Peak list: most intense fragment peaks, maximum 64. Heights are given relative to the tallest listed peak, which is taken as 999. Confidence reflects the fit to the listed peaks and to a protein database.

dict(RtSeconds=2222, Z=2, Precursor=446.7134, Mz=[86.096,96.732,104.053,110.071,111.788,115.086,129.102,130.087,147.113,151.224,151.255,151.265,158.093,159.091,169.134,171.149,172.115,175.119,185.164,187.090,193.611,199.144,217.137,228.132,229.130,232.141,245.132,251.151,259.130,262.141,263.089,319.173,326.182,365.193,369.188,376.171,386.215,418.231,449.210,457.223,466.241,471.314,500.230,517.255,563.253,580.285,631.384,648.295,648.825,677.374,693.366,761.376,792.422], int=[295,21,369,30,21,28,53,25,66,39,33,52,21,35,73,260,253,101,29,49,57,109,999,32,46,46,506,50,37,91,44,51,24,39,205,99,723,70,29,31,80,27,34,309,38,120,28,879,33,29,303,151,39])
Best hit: MLMMPGGR
Reliability: 99%
PTMs: none
Chemical formula: C36H65N11O9S3
Explained intensity: 68%
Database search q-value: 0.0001
Observed mass: 891.412 Da
Order taken from the database: P5-G6
Fragment ions:
86.096: imm L/I
104.053: imm M
158.093: y1-17
175.119: y1
193.611: y4^2+
217.137: a2
232.141: y2
245.132: b2
259.130: y5^2+
263.089: internal-MM
369.188: y4-17
376.171: b3
386.215: y4
500.230: y5-17
517.255: y5
648.295: y6
761.376: y7

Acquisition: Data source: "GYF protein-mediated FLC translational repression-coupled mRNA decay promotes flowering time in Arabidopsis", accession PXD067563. The sample analysed here came from Arabidopsis thaliana. The proteins had been digested by trypsin. Acquisition details: instrument Orbitrap Eclipse, fragmentation HCD.